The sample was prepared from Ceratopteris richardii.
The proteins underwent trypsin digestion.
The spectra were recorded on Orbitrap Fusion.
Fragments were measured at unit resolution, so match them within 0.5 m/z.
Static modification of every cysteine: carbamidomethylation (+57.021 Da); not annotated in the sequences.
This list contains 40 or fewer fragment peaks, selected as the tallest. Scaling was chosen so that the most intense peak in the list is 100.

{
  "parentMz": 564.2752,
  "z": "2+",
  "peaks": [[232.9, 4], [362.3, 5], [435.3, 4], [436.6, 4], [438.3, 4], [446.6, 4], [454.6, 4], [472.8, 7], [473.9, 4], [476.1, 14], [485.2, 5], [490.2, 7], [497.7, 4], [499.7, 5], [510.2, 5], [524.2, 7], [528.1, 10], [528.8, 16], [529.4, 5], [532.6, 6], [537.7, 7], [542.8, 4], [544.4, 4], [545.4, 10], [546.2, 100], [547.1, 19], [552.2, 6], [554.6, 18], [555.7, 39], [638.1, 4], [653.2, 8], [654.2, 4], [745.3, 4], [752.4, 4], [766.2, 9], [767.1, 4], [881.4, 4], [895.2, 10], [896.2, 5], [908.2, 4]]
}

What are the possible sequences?
* TMELYTNQK: probable, 90%

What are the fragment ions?
  232.9 b2
  490.2 y4
  638.1 b5
  653.2 y5
  654.2 y5 M+1
  766.2 y6
  767.1 y6 M+1
  895.2 y7
  896.2 y7 M+1

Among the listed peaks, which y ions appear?
y4, y5, y6 and y7.

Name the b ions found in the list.
b2 and b5.